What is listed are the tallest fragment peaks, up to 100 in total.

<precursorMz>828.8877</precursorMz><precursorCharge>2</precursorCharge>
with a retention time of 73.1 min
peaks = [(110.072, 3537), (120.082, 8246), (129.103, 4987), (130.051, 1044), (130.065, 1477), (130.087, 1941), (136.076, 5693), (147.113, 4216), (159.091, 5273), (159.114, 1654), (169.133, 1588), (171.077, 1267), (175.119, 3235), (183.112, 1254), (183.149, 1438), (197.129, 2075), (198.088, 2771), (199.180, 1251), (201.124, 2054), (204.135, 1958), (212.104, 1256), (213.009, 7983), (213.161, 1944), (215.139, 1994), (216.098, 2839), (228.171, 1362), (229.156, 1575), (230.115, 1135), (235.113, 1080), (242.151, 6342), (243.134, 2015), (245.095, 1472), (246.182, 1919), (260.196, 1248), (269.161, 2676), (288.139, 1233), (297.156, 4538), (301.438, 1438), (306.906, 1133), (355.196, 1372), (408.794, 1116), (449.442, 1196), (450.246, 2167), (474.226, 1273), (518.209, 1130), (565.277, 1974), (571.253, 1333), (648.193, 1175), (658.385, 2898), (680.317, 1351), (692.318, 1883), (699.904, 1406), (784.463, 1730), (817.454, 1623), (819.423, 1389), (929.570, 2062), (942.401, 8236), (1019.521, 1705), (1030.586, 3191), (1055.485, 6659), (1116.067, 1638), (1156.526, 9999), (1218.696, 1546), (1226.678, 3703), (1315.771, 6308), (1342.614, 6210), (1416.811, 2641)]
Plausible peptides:
1. GASVWTLDFDDFAGR | very strong
Modifications: none
Error: +1.7 ppm
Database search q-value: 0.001
Taxon: Danio rerio
Order not fixed by the main ion series: G1-S3, D8-D10, F12-G14
Matched peaks: 175.12 is y1 | 450.25 is y4 | 565.28 is y5 | 942.40 is y8 | 1055.49 is y9 | 1156.53 is y10 | 1342.61 is y11 | 216.10 is b3 | 198.09 is b3-H2O | 297.16 is b4-H2O | 120.08 is imm(F) | 159.09 is imm(W)

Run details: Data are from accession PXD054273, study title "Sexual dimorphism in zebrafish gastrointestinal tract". The sample analysed here came from Danio rerio. The sample: material: gastrointestinal tract. The sample was digested using trypsin. Tandem mass spectra were obtained on Q Exactive HF by means of HCD fragmentation.